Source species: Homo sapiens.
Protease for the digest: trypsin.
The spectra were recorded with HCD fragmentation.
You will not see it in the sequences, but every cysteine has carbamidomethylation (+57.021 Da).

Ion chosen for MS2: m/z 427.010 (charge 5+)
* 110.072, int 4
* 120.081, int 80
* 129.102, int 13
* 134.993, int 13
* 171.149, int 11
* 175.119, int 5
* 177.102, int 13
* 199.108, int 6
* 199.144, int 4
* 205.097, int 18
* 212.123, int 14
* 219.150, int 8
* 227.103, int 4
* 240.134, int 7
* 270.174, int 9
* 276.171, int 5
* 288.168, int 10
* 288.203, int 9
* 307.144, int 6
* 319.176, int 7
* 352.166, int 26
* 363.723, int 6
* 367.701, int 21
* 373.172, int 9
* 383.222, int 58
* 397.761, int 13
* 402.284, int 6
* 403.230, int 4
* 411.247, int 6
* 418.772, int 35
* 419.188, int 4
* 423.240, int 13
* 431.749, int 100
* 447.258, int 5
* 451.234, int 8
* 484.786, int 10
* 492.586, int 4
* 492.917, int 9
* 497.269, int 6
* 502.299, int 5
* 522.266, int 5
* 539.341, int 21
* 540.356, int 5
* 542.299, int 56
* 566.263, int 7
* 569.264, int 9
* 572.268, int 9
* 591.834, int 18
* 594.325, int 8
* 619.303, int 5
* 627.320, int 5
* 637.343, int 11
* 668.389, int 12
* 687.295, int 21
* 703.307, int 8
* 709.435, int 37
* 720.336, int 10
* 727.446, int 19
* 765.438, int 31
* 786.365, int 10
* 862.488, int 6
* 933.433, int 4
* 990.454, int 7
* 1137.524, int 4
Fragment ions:
402.284	y3 +VRK
539.341	y4 +H
270.174	y4 2+
668.389	y5 +E
765.438	y6 +P
383.222	y6 2+
862.488	y7 +P
431.749	y7 2+
288.168	y7 3+
497.269	y8 2+ +M
619.303	y10 2+ +ED
205.097	b2 +FG
352.166	b3 +F
451.234	b4 +V
566.263	b5 +D
129.102	y1-H2O
423.240	y7-NH3 2+
177.102	a2
199.108	internal-PE-CO
227.103	internal-PE
373.172	internal-KED
110.072	imm(H)
120.081	imm(F)
Ranked matches:
* FGFVDAQ[Deamidated]KEDMPPEHVRK 75%
* FGFVDAQKEDMPPEHVRK isolated at M+1 20%
The 1 Da shift has two readings: isotope or deamidation.
Protein: Pre-mRNA-processing-splicing factor 8 (PRPF8, Q6P2Q9); Residues: 51-68; Taxon: Homo sapiens; Observed mass: 2130.014 Da